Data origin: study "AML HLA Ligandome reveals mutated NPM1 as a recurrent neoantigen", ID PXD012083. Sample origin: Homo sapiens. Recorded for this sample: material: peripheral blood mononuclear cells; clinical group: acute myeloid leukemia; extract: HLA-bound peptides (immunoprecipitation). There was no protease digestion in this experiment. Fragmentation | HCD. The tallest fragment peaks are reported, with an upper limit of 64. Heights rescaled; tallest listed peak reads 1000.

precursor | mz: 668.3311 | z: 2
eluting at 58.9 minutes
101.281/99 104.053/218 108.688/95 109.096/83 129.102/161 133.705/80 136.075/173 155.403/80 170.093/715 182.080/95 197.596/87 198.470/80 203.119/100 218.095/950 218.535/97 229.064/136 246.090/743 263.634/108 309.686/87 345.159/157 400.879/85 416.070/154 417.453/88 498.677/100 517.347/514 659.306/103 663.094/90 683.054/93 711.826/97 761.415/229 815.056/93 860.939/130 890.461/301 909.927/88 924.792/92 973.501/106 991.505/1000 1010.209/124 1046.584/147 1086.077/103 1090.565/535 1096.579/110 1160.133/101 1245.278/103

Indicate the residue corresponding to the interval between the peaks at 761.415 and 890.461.
Gap of 129.046 observed, consistent with residue mass 129.043 for glutamate (E).

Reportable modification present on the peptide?
No, none to report.

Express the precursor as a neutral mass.
1334.648 Da, from (m/z − 1.00728) × 2.

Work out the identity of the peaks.
991.505 = y8 | 218.095 = a2 | 246.090 = b2 | 1090.565 = y9 | 517.347 = y4 | 890.461 = y7 | 761.415 = y6 | 104.053 = imm. M | 345.159 = b3 | 229.064 = b2-NH3 | 973.501 = y8-H2O

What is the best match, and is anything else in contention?
1. NMVTEEDKRTL (confidence 99%)

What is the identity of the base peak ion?
m/z 991.505 is labelled y8, which refers to the last 8 residues (TEEDKRTL), charge 1+.

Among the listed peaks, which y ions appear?
y4, y6, y7, y8 and y9.

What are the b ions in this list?
b2 and b3.

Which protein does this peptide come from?
Eukaryotic initiation factor 4A-I (EIF4A1, P60842), residues 374 to 384.